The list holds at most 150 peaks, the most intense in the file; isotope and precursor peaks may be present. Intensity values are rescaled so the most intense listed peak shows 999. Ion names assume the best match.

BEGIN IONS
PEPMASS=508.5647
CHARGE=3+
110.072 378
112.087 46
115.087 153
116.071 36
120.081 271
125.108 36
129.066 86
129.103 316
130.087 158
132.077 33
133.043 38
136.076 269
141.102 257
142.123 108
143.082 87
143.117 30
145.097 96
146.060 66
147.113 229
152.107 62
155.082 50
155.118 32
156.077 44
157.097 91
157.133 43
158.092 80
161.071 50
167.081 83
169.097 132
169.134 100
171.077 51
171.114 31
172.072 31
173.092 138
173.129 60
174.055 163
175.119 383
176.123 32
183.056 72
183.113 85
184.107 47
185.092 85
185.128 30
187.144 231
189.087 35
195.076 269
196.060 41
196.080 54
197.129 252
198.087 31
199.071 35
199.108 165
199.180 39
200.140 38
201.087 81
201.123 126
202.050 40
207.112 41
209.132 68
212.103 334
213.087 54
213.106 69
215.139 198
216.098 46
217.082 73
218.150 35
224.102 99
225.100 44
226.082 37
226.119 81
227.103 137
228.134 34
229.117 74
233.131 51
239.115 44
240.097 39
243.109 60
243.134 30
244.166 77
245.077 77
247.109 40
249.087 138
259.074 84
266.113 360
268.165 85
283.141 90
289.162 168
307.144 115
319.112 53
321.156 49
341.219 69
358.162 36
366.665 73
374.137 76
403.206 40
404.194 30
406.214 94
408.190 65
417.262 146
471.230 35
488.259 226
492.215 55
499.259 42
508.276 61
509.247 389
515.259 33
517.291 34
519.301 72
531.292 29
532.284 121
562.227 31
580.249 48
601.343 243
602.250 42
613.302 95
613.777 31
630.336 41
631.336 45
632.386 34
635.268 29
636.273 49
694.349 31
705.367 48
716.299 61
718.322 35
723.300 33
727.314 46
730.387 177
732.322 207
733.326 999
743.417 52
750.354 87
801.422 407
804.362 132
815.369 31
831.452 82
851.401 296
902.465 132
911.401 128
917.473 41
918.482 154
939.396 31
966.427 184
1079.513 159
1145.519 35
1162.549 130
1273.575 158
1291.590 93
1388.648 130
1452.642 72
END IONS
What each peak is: y1 = 147.113; y3 = 417.262; y3++ = 209.132; y4 = 532.284; y5 = 750.354; y6 = 851.401; y7 = 966.427; y8 = 1079.513; y9++ = 613.777; y11 = 1452.642; b2 = 169.097; y1-H2O = 129.103; y1-NH3 = 130.087; y4-NH3 = 515.259; y5-NH3 = 733.326; y9-CH4SO = 1162.549; y10-CH4SO = 1291.590; y11-CH4SO = 1388.648; a2 = 141.102; internal PEM[Oxidation] = 374.137; internal PEM[Oxidation]LD = 602.250; immonium R-NH3 = 112.087
Match: APEM[Oxidation]LDTW[Dioxidation]DNRK
Certainty: highly likely
PTMs: oxidation on M4 and dioxidation on W8
Theoretical neutral mass: 1522.6722 Da
Mass error: +0.0 ppm
Backbone bonds with an ion: 10 of 11
Stretches of unproven order: N10-R11

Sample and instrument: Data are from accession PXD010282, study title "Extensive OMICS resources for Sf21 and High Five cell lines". The study's record names Spodoptera frugiperda and Trichoplusia ni. Sample details: strain: Sf21; material: cells; extract: tryptic peptides, high pH reversed-phase prefractionated; method: MaxQuant Andromeda peak list, HCD FTMS. Protein digestion was performed with trypsin. Charge deconvolution was applied to those fragments whose charge was readable.